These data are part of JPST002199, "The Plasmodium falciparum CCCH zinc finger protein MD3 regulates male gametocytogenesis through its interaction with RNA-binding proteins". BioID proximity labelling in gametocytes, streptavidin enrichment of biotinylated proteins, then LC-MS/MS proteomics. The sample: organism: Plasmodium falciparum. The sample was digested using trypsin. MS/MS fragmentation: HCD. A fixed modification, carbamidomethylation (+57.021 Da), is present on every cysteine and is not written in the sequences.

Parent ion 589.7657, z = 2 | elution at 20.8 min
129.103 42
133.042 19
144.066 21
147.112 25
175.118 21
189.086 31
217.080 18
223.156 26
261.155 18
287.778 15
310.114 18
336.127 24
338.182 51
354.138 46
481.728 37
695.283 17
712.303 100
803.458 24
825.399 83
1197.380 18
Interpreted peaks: 175.118 [y1+] | 338.182 [y2+] | 825.399 [y6+] | 481.728 [y7++] | 217.080 [b2+] | 354.138 [b3+] | 712.303 [b6+] | 336.127 [b3-H2O+] | 695.283 [b6-NH3+] | 189.086 [a2+]
Peptide: DTHINMEYR (prob. 99%)
Modified residues: none | Formula: C49H75N15O17S | Share of listed intensity explained: 65% | Neutral mass: 1177.517 Da